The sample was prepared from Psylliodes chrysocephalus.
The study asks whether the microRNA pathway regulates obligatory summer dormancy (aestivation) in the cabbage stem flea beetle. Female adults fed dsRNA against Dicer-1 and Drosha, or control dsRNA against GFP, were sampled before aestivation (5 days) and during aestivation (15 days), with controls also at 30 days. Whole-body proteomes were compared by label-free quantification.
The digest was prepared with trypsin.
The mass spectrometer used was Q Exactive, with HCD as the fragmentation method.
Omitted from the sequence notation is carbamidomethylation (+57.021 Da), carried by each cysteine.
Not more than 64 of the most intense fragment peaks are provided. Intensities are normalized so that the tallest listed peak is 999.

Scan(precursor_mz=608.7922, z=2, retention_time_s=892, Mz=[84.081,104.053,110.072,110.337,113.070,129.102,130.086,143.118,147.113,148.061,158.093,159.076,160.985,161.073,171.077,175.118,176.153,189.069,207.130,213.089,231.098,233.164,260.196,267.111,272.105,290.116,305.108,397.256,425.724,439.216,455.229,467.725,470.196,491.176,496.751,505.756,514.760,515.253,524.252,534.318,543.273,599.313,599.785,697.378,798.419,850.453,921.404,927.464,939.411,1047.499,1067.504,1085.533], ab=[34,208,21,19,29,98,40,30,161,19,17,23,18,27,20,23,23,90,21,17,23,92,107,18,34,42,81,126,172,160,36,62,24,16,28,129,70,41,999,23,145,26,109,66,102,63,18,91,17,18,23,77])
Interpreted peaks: 147.113 (y1 +K); 260.196 (y2 +L); 397.256 (y3 +H); 534.318 (y4 +H); 697.378 (y5 +Y); 798.419 (y6 +T); 927.464 (y7 +E); 514.760 (y8²⁺ +T); 1085.533 (y9 +G); 543.273 (y9²⁺); 189.069 (b2 +MG); 290.116 (b3 +T); 129.102 (y1-H2O); 130.086 (y1-NH3); 455.229 (y7-H2O²⁺); 505.756 (y8-H2O²⁺); 272.105 (b3-H2O); 470.196 (b8-H2O²⁺); 161.073 (a2); 599.785 (parent-H2O²⁺); 159.076 (int GT); 213.089 (int TE-H2O); 231.098 (int TE); 84.081 (imm K-NH3); 104.053 (imm M); 110.072 (imm H)
Best candidate: MGTETYHHLK
Reliability: 0.99
Matched intensity: 48%
Species: Psylliodes chrysocephalus
Stretches of unproven order: none